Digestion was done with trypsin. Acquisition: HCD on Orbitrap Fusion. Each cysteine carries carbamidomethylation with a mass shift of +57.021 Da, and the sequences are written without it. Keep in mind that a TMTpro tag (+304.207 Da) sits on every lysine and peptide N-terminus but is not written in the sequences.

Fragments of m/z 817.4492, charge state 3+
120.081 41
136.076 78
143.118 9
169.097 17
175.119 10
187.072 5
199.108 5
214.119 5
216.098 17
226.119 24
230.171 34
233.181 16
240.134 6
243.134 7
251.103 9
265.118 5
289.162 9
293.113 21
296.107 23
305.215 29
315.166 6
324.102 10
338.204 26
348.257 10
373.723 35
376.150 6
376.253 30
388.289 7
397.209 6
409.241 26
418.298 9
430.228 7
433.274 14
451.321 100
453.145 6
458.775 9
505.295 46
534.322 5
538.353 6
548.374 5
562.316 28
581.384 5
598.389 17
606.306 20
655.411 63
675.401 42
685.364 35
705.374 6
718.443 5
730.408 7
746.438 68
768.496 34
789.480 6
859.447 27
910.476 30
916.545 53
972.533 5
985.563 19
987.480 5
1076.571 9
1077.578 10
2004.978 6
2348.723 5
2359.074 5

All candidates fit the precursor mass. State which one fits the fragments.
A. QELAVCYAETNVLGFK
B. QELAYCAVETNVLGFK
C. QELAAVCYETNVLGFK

C. Matched b and y ions stand at 8 for A, 8 for B and 10 for C.

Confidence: near certain, 99%
Fragment assignments:
120.08: immonium F
136.08: immonium Y
214.12: int. NV
216.10: int. TN
243.13: int. EL
265.12: int. YE-CO
293.11: int. YE
296.11: int. CY-CO
305.22: intact tag
315.17: int. TNV
324.10: int. CY
433.27: b1
451.32: y1
453.15: int. CYE
534.32: a2
562.32: b2
598.39: y2
655.41: y3
675.40: b3
718.44: a4
746.44: b4
768.50: y4
916.55: b6
1076.57: b7
1077.58: b7 13C